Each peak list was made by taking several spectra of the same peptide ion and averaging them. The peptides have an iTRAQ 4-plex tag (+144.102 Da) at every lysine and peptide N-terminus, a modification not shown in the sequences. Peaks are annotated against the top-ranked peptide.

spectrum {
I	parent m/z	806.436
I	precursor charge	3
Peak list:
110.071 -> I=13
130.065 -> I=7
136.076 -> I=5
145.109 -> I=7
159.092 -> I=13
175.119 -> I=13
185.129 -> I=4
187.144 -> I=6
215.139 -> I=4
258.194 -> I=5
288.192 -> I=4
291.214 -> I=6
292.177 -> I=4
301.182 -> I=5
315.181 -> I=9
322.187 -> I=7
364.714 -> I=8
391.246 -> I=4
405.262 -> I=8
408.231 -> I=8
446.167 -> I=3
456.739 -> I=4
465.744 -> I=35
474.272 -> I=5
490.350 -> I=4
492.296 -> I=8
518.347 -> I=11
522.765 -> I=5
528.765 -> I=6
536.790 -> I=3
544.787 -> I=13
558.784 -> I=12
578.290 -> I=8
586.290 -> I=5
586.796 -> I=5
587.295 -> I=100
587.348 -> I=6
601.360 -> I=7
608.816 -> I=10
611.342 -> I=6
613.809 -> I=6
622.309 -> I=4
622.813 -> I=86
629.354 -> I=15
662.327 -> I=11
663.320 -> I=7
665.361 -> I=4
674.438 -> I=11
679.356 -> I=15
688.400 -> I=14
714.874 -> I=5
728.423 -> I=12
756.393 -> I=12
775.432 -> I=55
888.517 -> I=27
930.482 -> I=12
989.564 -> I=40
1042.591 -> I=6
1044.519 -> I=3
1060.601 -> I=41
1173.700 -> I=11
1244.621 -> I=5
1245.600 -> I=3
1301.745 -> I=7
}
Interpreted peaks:
y(1) +R	175.119
y(4) +EAV	474.272
y(5) +L	587.348
y(6) +T	688.400
y(7) +S	775.432
y(8) +I	888.517
y(9) +T	989.564
y(10) +A	1060.601
y(13) +GAL	1301.745
b(1) +F	292.177
b(2) +V	391.246
b(3) +T	492.296
b(4) +H	629.354
b(4)^2	315.181
b(5) +V	728.423
b(5)^2	364.714
b(6)^2 +S	408.231
b(7) +D	930.482
b(7)^2	465.744
b(8)^2 +W	558.784
b(9)^2 +G	587.295
b(10) +A	1244.621
b(10)^2	622.813
b(11)^2 +L	679.356
b(12)^2 +A	714.874
y(10)-18	1042.591
b(4)-18	611.342
b(7)-18^2	456.739
b(9)-18^2	578.290
b(10)-18^2	613.809
b(13)-18^2	756.393
a(4)	601.360
int(AL)	185.129
int(TI-28)	187.144
int(TI)	215.139
int(SDWG)	446.167
immonium H	110.071
immonium W	159.092
tag ion	145.109
ID: FVTHVSDWGALATISTLEAVR (0.99)
Modifications: only the fixed ones
Elemental formula: C107[13C]3H173N28[15N]O32
Share of listed intensity explained: 80%
Backbone bonds with an ion: 18 of 20
Residues whose order the peaks leave open: E18-V20

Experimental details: Taxonomy: Plasmodium falciparum. Note that fragmentation was by HCD.